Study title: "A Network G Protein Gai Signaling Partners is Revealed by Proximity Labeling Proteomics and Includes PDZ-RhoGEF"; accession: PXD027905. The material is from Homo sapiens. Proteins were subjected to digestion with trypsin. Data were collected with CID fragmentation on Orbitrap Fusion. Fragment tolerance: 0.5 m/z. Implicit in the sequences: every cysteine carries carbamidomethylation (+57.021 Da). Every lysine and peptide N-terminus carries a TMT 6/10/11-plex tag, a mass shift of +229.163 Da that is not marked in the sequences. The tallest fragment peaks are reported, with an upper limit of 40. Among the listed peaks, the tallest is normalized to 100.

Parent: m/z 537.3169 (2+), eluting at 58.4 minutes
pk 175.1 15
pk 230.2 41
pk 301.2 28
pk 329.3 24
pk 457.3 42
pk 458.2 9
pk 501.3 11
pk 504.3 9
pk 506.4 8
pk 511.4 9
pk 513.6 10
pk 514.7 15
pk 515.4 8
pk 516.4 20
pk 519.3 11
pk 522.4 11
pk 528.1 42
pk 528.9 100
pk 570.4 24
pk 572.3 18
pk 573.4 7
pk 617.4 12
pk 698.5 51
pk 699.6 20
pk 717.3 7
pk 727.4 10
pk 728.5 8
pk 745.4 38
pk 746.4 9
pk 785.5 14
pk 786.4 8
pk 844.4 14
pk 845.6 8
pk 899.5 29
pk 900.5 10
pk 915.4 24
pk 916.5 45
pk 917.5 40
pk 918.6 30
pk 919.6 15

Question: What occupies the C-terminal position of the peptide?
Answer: Arginine, R.

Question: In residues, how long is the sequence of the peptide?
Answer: 7 residues in total.

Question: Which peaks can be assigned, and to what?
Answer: {"175.1": "y1 +R", "504.3": "y4 +QSN", "617.4": "y5 +I", "745.4": "y6 +Q", "329.3": "b1 +V", "457.3": "b2 +Q", "570.4": "b3 +I", "698.5": "b4 +Q", "785.5": "b5 +S", "899.5": "b6 +N", "727.4": "y6-H2O", "301.2": "a1", "528.1": "precursor-H2O(2+)", "458.2": "b2 13C", "699.6": "b4 13C", "746.4": "y6 13C", "786.4": "b5 13C", "900.5": "b6 13C"}

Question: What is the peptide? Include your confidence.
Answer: VQIQSNR - 99%

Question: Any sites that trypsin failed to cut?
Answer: It has none.

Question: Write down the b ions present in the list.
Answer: b1, b2, b3, b4, b5 and b6.

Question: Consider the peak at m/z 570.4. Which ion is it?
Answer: Identity of m/z 570.4: b3 - the first 3 residues (VQI), charge 1+.